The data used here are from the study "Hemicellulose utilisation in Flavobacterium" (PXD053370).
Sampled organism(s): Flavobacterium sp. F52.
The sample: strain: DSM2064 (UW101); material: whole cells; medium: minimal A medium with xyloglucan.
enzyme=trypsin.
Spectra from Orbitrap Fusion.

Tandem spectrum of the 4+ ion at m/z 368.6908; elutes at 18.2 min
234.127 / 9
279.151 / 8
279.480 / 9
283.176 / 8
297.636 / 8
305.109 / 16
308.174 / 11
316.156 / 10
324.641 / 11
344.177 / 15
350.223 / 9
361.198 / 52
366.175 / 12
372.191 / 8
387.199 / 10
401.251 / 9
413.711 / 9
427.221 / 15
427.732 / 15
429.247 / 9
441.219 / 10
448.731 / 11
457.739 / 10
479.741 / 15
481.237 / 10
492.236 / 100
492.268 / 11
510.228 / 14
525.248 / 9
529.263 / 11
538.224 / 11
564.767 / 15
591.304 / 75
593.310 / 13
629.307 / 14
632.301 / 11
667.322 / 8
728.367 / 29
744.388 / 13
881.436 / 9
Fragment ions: 361.198: y2 +WR, 492.236: y3 +M, 591.304: y4 +V, 728.367: y5 +H, 564.767: y9++, 401.251: b4, 316.156: b6++ +DD, 744.388: b7 +L, 881.436: b8 +H, 344.177: y2-NH3, 366.175: DLH internal, 429.247: KKGD internal
Candidate peptides:
  SKKGDDLHVMWR [99%]
Elemental formula: C64H102N20O18S
Calculated monoisotopic mass: 1470.7402 Da
Explained intensity: 53%
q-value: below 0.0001
Neutral mass: 1470.734 Da
Order not fixed by the main ion series: S1-K3, W11-R12